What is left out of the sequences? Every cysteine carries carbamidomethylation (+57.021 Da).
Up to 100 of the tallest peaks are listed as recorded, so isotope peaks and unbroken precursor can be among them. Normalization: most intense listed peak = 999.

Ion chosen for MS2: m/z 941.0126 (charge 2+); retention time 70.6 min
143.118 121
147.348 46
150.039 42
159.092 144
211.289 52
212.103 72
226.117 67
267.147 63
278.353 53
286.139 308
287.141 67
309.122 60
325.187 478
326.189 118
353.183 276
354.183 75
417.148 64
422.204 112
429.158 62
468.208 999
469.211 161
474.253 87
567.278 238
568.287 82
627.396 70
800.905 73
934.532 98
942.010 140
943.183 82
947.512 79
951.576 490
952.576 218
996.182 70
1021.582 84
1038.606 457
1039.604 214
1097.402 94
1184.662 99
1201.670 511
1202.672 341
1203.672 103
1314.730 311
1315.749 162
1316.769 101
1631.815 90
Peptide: [-17.0265]-QAGIDVLYSPNLGGLRPK (high)
Modifications: cyclisation to pyroglutamate on the N-terminus
Elemental formula: C85H137N23O25
Explained intensity: 68%
Bonds covered: 7 of 17
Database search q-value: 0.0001
Protein: Translation initiation factor eIF2B subunit delta (MMYC01_200686, A0A175WFR1)
Neutral mass: 1880.011 Da
Fragment assignments:
627.40: y6
951.58: y9
1038.61: y10
1201.67: y11
353.18: b4
468.21: b5
567.28: b6
1021.58: y10-NH3
212.10: a3
325.19: a4
286.14: internal GID
287.14: internal GID 13C
326.19: a4 13C
354.18: b4 13C
469.21: b5 13C
952.58: y9 13C
1039.60: y10 13C
1202.67: y11 13C
1203.67: y11 13C2

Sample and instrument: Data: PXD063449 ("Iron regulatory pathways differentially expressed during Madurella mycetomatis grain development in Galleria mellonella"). Source organism: Madurella mycetomatis. Experimental condition: strain: MM55; material: mycelia; treatment: iron limitation; time: 7 days; medium: iron-deplete yeast nitrogen base with glucose and glutamine, pH 6.5; extract: SDS lysate, FASP tryptic digest. Enzyme: trypsin. MS2 spectra: HCD, acquired on Q Exactive.